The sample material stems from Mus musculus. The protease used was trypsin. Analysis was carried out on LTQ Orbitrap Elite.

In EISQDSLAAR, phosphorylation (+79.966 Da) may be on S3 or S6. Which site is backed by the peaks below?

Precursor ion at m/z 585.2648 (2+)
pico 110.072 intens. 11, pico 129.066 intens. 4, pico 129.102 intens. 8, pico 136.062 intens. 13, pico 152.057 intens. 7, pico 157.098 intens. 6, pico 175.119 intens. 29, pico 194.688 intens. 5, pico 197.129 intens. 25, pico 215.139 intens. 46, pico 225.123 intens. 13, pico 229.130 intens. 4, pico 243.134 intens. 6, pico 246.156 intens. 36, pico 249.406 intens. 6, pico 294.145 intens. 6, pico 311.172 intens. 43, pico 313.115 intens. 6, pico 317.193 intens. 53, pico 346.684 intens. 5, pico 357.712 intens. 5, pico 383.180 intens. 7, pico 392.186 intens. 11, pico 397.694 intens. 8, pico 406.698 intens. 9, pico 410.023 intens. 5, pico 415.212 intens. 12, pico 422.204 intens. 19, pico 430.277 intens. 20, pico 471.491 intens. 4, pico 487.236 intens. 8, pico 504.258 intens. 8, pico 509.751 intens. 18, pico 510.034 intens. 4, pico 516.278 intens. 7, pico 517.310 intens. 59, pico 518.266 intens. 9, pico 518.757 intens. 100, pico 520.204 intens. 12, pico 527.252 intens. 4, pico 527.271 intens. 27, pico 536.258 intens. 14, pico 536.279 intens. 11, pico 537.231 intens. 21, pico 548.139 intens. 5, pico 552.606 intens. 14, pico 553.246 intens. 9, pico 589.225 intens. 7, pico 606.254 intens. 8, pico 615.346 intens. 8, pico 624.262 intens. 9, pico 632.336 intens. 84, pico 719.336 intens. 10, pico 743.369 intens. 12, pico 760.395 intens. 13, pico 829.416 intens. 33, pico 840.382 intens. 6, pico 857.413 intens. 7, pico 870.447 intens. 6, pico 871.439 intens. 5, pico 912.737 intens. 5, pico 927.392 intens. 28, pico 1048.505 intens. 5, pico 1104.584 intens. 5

Checked against y5 at 517.310, y6 at 632.336 and y7 at 760.395: S3 fits, no fit for S6. EIS[Phospho]QDSLAAR, modified at S3.

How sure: almost certain
Identified fragments: 175.119 -> y1; 246.156 -> y2; 317.193 -> y3; 430.277 -> y4; 517.310 -> y5; 632.336 -> y6; 760.395 -> y7; 927.392 -> y8; 243.134 -> b2; 229.130 -> y2-NH3; 743.369 -> y7-NH3; 829.416 -> y8-H3PO4; 415.212 -> y8-H3PO4^2; 225.123 -> b2-H2O; 215.139 -> a2; 536.279 -> p-H3PO4^2